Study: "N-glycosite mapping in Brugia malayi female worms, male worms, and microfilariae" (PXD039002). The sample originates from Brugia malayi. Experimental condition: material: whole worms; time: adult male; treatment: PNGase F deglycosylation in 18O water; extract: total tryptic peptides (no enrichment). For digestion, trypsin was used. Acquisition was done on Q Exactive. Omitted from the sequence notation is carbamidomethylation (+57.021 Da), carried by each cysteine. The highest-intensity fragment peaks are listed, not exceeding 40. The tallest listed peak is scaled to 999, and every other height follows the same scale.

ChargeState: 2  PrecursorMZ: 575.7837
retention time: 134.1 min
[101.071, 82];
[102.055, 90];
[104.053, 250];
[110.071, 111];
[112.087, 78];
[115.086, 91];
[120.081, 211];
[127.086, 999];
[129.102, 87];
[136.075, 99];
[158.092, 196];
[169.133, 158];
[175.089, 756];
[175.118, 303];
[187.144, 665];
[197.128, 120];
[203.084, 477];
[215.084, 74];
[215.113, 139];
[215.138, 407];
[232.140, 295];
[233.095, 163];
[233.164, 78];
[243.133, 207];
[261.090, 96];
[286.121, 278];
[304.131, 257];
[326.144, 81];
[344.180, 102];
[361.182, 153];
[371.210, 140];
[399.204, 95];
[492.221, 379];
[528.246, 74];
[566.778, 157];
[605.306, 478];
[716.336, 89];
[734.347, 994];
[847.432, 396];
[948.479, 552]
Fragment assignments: 175.118 y1 +R, 232.140 y2 +G, 361.182 y3 +E, 492.221 y4 +M, 605.306 y5 +I, 734.347 y6 +E, 847.432 y7 +I, 948.479 y8 +T, 203.084 b2 +AM, 304.131 b3 +T, 158.092 y1-NH3, 215.113 y2-NH3, 716.336 y6-H2O, 286.121 b3-H2O, 399.204 b4-H2O, 528.246 b5-H2O, 175.089 a2, 566.778 prec-H2O++, 187.144 TI-CO internal, 197.128 TI-H2O internal, 215.084 MT-H2O internal, 215.138 TI internal, 233.095 MT internal, 243.133 IE internal, 261.090 ME internal, 344.180 TIE internal, 102.055 immonium E, 104.053 immonium M, 112.087 immonium R-NH3
Best candidate: AMTIEIMEGR
Reliability: 99%
Modifications: none
Molecular formula: C47H83N13O16S2
Mass error: +0.5 ppm
Matched intensity: 80%
Bond coverage: 8 of 9
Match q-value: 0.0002
Neutral mass: 1149.553 Da